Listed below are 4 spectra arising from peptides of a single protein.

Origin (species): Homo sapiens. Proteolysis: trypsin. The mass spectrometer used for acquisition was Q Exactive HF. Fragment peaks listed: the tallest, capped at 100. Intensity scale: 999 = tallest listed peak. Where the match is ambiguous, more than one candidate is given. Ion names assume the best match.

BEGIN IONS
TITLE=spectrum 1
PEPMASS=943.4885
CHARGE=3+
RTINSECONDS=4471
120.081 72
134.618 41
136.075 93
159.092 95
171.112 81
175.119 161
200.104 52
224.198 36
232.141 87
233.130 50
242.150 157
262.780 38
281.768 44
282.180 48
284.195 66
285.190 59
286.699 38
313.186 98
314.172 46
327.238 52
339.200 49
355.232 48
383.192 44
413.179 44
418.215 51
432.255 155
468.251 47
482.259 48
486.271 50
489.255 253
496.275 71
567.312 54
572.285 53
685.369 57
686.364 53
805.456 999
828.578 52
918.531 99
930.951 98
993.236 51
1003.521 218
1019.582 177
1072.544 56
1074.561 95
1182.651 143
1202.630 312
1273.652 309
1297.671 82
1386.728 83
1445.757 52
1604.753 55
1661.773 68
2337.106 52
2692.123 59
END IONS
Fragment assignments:
mz,ion
175.12,y_1
432.26,y_3
805.46,y_6
918.53,y_7
1019.58,y_8
1182.65,y_9
1297.67,y_10
1604.75,y_12
1661.77,y_13
930.95,y_15(2+)
1072.54,y_18(2+)
171.11,b_2
284.20,b_3
355.23,b_4
685.37,b_7
327.24,a_4
200.10,int(AQ)
242.15,int(GIA)
313.19,int(LAQ)
120.08,imm. F
136.08,imm. Y
Potential peptides: {"IGIAAQMLGLAQGC(cam)FDYTIPYIKER": "99%"}

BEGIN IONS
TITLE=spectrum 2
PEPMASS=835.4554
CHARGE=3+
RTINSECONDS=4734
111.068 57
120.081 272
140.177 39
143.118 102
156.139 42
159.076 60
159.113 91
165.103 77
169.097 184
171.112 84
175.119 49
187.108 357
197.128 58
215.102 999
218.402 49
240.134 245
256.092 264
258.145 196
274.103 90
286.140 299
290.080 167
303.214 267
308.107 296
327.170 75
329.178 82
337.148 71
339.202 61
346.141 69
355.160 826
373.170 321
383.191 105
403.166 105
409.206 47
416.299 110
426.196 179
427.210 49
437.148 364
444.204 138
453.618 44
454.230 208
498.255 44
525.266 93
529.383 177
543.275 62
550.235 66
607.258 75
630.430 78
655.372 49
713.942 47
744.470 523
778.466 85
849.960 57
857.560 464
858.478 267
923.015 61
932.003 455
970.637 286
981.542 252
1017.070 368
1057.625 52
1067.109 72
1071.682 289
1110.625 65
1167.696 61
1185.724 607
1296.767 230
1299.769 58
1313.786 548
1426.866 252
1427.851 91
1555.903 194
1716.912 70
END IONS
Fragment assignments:
mz,ion
303.21,y_2
416.30,y_3
529.38,y_4
630.43,y_5
744.47,y_6
857.56,y_7
970.64,y_8
1071.68,y_9
1185.72,y_10
1313.79,y_11
1426.87,y_12
713.94,y_12(2+)
1555.90,y_13
778.47,y_13(2+)
858.48,y_14(2+)
932.00,y_15(2+)
981.54,y_16(2+)
1017.07,y_17(2+)
215.10,b_2
286.14,b_3
373.17,b_4
543.28,b_6
1296.77,y_11-NH3
849.96,y_14-NH3(2+)
923.02,y_15-H2O(2+)
355.16,b_4-H2O
454.23,b_5-H2O
525.27,b_6-H2O
187.11,a_2
258.15,a_3
143.12,int(VA-CO)
159.08,int(AS)
171.11,int(VA)
256.09,int(DAS-H2O)
274.10,int(DAS)
290.08,int(C(cam)E)
308.11,int(FC(cam))
329.18,int(NTL)
403.17,int(C(cam)EI)
437.15,int(FC(cam)E)
550.24,int(FC(cam)EI)
120.08,imm. F
Potential peptides: {"VDASVAVFC(cam)EIQNTLINTLIRK": "99%"}

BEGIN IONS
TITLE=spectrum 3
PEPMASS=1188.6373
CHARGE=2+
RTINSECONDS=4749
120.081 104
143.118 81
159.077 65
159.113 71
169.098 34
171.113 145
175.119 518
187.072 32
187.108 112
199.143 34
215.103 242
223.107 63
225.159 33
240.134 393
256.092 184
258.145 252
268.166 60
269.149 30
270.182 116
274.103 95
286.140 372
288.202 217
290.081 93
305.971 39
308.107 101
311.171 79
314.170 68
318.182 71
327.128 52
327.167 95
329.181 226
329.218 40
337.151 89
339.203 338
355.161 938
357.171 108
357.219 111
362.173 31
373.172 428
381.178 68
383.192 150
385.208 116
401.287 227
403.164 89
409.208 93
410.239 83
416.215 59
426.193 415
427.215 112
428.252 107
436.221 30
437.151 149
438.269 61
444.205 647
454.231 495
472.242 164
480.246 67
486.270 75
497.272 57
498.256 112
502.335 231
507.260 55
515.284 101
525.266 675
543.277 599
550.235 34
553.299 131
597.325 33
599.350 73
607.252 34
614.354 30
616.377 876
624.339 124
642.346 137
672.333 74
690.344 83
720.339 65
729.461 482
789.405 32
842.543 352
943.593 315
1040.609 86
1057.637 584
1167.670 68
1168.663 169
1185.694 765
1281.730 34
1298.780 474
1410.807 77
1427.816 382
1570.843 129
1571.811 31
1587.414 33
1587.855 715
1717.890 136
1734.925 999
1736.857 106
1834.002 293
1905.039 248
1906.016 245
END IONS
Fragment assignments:
mz,ion
175.12,y_1
288.20,y_2
401.29,y_3
502.34,y_4
616.38,y_5
729.46,y_6
842.54,y_7
943.59,y_8
1057.64,y_9
1185.69,y_10
1298.78,y_11
1427.82,y_12
1587.86,y_13
1734.93,y_14
1834.00,y_15
1905.04,y_16
215.10,b_2
286.14,b_3
373.17,b_4
472.24,b_5
543.28,b_6
642.35,b_7
599.35,y_5-NH3
1040.61,y_9-NH3
1168.66,y_10-NH3
1410.81,y_12-NH3
1717.89,y_14-NH3
355.16,b_4-H2O
454.23,b_5-H2O
525.27,b_6-H2O
624.34,b_7-H2O
187.11,a_2
258.15,a_3
515.28,a_6
614.35,a_7
143.12,int(VA-CO)
159.08,int(AS)
171.11,int(VA)
187.07,int(DA)
256.09,int(DAS-H2O)
270.18,int(VAV)
274.10,int(DAS)
290.08,int(C(cam)E)
308.11,int(FC(cam))
311.17,int(NTL-H2O)
318.18,int(AVF)
329.18,int(NTL)
403.16,int(C(cam)EI)
437.15,int(FC(cam)E)
550.24,int(FC(cam)EI)
120.08,imm. F
Potential peptides: {"VDASVAVFC(cam)EIQNTLINTLIR": "99%"}

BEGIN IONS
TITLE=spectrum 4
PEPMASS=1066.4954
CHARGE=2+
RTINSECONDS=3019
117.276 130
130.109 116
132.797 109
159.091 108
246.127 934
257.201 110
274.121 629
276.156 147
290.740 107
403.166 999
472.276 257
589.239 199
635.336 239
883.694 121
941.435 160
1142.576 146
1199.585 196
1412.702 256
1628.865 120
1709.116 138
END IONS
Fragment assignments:
mz,ion
276.16,y_2
472.28,y_4
635.34,y_5
1142.58,y_9
1199.59,y_10
1412.70,y_13
274.12,b_2
403.17,b_3
589.24,b_4
246.13,a_2
159.09,imm. W
Potential peptides: {"C(cam)IEWMGGVGYTKDYPVEK": "99%"}

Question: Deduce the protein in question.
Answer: Short/branched chain specific acyl-CoA dehydrogenase, mitochondrial (ACADSB, P45954).

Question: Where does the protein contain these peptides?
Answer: VDASVAVFCEIQNTLINTLIR (131-151), VDASVAVFCEIQNTLINTLIRK (131-152), IGIAAQMLGLAQGCFDYTIPYIKER (295-319), CIEWMGGVGYTKDYPVEK (385-402).

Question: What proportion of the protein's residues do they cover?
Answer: 65 of 432 residues; coverage 15%.